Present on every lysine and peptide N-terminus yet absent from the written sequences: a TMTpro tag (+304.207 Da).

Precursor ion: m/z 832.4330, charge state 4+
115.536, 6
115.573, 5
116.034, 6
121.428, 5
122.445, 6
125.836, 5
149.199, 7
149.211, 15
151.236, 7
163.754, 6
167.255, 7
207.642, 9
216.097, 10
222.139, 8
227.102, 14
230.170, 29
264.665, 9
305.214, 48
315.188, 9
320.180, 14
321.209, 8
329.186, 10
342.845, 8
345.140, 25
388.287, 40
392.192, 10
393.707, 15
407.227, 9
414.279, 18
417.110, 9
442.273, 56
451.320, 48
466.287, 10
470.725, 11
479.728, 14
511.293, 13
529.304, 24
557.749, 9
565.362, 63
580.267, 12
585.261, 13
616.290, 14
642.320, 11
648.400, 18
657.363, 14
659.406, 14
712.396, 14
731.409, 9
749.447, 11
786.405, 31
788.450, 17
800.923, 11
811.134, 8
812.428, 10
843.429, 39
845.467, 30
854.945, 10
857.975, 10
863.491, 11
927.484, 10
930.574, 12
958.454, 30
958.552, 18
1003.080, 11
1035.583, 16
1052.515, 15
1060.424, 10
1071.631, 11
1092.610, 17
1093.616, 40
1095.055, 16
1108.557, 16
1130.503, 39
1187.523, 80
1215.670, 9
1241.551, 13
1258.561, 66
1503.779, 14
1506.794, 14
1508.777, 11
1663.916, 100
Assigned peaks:
451.32  y(1)
565.36  y(2)
712.40  y(3)
407.23  y(4)++
927.48  y(5)
442.27  b(1)
529.30  b(2)
657.36  b(3)
329.19  b(3)++
786.41  b(4)
393.71  b(4)++
843.43  b(5)
958.45  b(6)
479.73  b(6)++
1130.50  b(8)
1187.52  b(9)
1258.56  b(10)
1108.56  b(16)++
648.40  y(3)-CH4SO
749.45  y(4)-CH4SO
863.49  y(5)-CH4SO
511.29  b(2)-H2O
320.18  b(3)-H2O++
470.73  b(6)-H2O++
585.26  b(9)-H2O++
414.28  a(1)
216.10  internal-SQ
227.10  internal-PE
345.14  internal-SQE
659.41  internal-PEK
788.45  internal-PEKE
845.47  internal-PEKEG
958.55  internal-PEKEGL
305.21  intact tag
Call: HSQEGN[+0.9840]GDGAPEKEGLLANTM[+15.9949]NK
Assignment confidence: 99%
Modifications: deamidation on N6 and oxidation on M21; Chemical formula: C121[13C]21H231N33[15N]6O49S; Theoretical neutral mass: 3325.7030 Da; Mass error: -0.0 ppm; Intensity explained: 57%; Source protein: Sodium channel protein type 4 subunit alpha (Scn4a, Q9ER60); Residues: 1750-1772; Taxon: Mus musculus; Measured neutral mass: 3325.703 Da

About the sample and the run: Taxon: Mus musculus. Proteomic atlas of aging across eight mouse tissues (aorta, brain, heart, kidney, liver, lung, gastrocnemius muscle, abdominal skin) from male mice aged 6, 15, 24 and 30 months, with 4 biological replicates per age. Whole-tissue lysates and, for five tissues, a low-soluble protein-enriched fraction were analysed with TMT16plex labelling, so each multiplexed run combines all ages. Peptides were produced with trypsin as the protease. Acquisition instrument: Orbitrap Fusion Lumos.